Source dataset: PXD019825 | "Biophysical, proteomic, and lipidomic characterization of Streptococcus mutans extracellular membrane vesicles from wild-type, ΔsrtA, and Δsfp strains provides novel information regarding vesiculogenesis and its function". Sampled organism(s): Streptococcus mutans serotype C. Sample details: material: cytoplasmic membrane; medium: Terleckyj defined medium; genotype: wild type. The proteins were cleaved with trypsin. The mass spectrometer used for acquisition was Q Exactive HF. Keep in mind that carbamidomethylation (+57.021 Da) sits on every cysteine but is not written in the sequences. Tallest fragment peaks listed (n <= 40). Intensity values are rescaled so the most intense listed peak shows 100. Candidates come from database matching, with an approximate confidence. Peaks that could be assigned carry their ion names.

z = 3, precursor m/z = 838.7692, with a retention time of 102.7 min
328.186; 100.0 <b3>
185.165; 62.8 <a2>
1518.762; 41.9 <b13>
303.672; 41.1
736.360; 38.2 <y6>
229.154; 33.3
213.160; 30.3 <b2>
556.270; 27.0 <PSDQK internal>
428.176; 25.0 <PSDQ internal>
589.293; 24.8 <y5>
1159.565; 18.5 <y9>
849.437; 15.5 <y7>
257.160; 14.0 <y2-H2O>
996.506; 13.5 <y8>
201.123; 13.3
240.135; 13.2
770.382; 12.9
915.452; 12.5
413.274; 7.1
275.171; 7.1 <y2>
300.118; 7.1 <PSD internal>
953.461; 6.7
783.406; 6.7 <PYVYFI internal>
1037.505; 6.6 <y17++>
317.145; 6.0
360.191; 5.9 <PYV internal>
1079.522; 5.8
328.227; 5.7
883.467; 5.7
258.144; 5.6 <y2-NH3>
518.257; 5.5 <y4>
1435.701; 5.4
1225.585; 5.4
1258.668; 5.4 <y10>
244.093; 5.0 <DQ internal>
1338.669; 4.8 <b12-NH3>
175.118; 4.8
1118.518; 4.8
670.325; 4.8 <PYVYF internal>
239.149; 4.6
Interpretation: VIDLPSDQKPYVYFIFAQDQK - near certain, 99%
Modified residues: none; Chemical formula: C119H176N26O34; Precursor mass error: +0.6 ppm; Intensity explained: 72%; Bonds covered: 11 of 20; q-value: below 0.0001; Measured neutral mass: 2513.286 Da